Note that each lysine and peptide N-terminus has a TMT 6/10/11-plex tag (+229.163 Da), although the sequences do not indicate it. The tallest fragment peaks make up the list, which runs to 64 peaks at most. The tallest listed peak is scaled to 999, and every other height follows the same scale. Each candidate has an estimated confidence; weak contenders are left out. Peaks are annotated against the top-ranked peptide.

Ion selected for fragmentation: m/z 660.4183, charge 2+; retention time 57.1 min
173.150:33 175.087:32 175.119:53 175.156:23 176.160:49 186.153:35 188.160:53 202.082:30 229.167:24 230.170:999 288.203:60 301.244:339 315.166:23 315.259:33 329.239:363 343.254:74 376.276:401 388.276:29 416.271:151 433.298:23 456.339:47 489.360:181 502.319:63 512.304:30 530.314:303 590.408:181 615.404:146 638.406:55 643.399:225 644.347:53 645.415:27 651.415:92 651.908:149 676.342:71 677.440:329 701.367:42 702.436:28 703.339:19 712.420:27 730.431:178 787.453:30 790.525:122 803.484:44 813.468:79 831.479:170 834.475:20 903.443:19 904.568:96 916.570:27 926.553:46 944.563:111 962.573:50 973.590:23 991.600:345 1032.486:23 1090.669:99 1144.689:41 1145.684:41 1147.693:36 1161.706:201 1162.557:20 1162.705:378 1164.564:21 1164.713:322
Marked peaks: 376.28: y1, 489.36: y2, 590.41: y3, 677.44: y4, 790.53: y5, 904.57: y6, 991.60: y7, 329.24: b1, 416.27: b2, 530.31: b3, 643.40: b4, 730.43: b5, 831.48: b6, 944.56: b7, 973.59: y7-H2O, 512.30: b3-H2O, 712.42: b5-H2O, 813.47: b6-H2O, 926.55: b7-H2O, 301.24: a1, 388.28: a2, 502.32: a3, 615.40: a4, 702.44: a5, 803.48: a6, 916.57: a7, 651.42: precursor-H2O++, 651.91: precursor-NH3++, 202.08: internal SN, 315.17: internal SNL, 230.17: cleaved tag
Proposed sequence: VSNLSTLK (prob. 99%)
Modifications: only the fixed ones
Intensity explained: 72%
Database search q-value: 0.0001
Protein match: Laminin subunit beta-1 (LanB1, P11046)
Protein positions: 1339-1346
Observed mass: 1318.822 Da

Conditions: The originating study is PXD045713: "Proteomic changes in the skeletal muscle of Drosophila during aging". The sample material stems from Drosophila melanogaster. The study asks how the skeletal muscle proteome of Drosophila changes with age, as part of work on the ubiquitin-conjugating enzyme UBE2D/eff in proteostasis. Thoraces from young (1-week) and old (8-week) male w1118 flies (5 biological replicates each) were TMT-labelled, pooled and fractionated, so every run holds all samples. Experimental condition: run type: fraction series; strain: w1118; material: thorax (skeletal muscle), male; mixed conditions: age 1 week and 8 weeks; fraction: 6. Proteolysis: trypsin. Spectra from Orbitrap Fusion, fragmentation method HCD.